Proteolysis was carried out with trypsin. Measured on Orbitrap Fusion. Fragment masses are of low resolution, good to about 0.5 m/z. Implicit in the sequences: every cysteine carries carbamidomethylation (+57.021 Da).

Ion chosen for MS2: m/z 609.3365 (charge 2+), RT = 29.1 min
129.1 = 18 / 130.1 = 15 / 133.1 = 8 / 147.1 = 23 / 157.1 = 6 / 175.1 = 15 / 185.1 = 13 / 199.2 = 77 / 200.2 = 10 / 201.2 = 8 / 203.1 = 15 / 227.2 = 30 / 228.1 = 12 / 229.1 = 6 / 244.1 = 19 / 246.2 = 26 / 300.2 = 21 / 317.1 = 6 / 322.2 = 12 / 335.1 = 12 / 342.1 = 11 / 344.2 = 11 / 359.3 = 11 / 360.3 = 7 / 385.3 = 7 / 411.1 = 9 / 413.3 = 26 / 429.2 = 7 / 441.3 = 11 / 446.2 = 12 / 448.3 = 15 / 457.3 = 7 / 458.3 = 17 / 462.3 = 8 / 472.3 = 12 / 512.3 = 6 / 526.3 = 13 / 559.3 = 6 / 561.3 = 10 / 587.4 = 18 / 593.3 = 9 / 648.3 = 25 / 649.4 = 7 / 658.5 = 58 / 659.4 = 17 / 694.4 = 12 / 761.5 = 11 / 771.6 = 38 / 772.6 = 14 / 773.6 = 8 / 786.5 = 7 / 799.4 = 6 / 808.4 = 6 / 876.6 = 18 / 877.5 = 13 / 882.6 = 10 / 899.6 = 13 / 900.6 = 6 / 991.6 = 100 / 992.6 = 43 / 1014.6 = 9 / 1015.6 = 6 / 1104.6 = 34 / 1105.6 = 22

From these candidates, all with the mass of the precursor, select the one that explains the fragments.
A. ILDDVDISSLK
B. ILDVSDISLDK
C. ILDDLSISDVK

Result: C, ILDDLSISDVK. b and y ions that find a matching peak: 8 for A, 8 for B and 12 for C.

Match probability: 99%
What each peak is: 129.1 y1-H2O | 147.1 y1 | 199.2 a2 | 227.2 b2 | 246.2 y2 | 342.1 b3 | 344.2 y3-NH3 | 429.2 a4 | 448.3 y4 | 457.3 b4 | 561.3 y5 | 648.3 y6 | 649.4 y6 isotope | 761.5 y7 | 876.6 y8 | 991.6 y9 | 992.6 y9 isotope | 1104.6 y10 | 1105.6 y10 isotope